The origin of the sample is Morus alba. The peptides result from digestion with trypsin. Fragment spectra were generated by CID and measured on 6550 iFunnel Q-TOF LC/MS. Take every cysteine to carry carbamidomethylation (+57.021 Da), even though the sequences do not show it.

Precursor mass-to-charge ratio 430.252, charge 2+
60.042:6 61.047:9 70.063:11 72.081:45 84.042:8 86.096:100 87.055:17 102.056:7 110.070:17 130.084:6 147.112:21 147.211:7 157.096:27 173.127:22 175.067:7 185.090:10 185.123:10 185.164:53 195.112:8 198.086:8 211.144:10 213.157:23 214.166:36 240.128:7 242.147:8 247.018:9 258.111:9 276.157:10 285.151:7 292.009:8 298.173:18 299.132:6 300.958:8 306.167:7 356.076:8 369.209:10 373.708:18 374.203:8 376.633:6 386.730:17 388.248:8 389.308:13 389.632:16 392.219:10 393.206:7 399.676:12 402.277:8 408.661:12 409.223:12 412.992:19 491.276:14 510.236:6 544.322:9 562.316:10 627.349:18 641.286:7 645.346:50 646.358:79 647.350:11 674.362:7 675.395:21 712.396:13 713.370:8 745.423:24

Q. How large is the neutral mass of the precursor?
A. From (m/z − 1.00728) × 2 we get 858.489 Da.

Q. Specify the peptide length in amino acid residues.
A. The peptide is 9 residues long.

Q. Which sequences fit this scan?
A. SPLAVSGTK
Certainty: strong, 90%

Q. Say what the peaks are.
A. immonium S (60.042), immonium P (70.063), immonium V (72.081), immonium L/I (86.096), y1-NH3 (130.084), y1 (147.112), a2 (157.096), b2 (185.090), b3 (298.173), b4 (369.209), y4-H2O (374.203), y8++ (386.730), y4 (392.219), y5 (491.276), y6 (562.316), y7 (675.395), b8 (713.370)

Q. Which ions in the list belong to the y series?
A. y1, y4, y5, y6, y7 and y8.

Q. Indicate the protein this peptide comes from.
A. Delta(3,5)-Delta(2,4)-dienoyl-CoA isomerase (L484_017491, W9QLC1, Morus notabilis), residues 218 to 226.

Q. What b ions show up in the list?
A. b2, b3, b4 and b8.

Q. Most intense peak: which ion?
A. The m/z 86.096 peak is immonium L/I, meaning the immonium ion of leucine or isoleucine.